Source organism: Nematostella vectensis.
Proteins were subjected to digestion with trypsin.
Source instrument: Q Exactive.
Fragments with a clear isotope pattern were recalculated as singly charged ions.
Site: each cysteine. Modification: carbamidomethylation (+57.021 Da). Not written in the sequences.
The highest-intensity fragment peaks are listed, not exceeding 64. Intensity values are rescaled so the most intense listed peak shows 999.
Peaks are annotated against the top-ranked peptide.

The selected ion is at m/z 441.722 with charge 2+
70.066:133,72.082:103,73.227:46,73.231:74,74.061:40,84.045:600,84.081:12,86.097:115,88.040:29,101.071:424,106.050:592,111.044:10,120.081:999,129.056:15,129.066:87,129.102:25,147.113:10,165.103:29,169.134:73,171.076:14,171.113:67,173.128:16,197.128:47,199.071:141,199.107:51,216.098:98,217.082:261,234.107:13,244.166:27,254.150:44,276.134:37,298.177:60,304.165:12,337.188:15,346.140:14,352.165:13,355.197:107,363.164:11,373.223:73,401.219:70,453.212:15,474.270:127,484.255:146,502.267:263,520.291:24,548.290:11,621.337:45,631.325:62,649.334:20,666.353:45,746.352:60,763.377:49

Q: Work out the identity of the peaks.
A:
- y1 +S, 106.050
- y2 +Q, 234.107
- b2 +TP, 199.107
- b3 +V, 298.177
- b4 +G, 355.197
- b5 +F, 502.267
- b6 +F, 649.334
- y1-H2O, 88.040
- y2-H2O, 216.098
- y2-NH3, 217.082
- y3-H2O, 363.164
- y7-H2O, 763.377
- b4-H2O, 337.188
- b5-H2O, 484.255
- b6-H2O, 631.325
- a1, 74.061
- a2, 171.113
- a5, 474.270
- a6, 621.337
- int. PV-CO, 169.134
- int. PV, 197.128
- int. PVG, 254.150
- int. FQ, 276.134
- int. VGF, 304.165
- int. GFF, 352.165
- int. PVGF, 401.219
- int. PVGFF, 548.290
- immonium P, 70.066
- immonium V, 72.082
- immonium Q-NH3, 84.045
- immonium Q, 101.071
- immonium F, 120.081

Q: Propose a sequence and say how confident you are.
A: TPVGFFQS
P(correct): 99%

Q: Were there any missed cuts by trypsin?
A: Missed sites: 0.